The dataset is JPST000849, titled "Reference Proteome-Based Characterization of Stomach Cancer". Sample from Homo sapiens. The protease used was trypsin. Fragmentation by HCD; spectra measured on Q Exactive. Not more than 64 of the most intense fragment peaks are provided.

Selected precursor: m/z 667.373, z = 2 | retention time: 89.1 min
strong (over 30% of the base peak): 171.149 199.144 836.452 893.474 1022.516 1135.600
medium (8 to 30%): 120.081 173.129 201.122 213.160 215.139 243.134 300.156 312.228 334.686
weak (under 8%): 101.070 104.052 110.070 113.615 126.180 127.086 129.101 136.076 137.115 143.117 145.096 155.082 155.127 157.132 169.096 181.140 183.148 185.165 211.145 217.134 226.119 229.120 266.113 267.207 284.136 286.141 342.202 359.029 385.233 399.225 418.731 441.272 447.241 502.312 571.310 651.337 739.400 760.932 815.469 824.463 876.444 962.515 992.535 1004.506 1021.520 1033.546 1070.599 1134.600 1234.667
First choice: VVLEGPAPWGFR(+6) (99%)
Elemental formula: C58[13C]6H94N16O15
Calculated monoisotopic mass: 1332.7286 Da
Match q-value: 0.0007
Precursor neutral mass: 1332.731 Da
Peak identities: 120.081 immonium F, 127.086 int GP-28, 155.082 int GP, 169.096 int PA, 171.149 a2, 181.140 y1, 185.165 int VL-28, 199.144 b2, 213.160 int VL, 215.139 int LE-28, 226.119 int GPA, 243.134 int LE, 300.156 int LEG, 312.228 b3, 342.202 int VLE, 385.233 y3, 399.225 int VLEG, 418.731 y7^2, 441.272 b4, 447.241 y8^2, 571.310 y4, 651.337 y5-17, 739.400 y6, 836.452 y7, 876.444 y8-17, 893.474 y8, 1004.506 y9-18, 1022.516 y9, 1135.600 y10, 1234.667 y11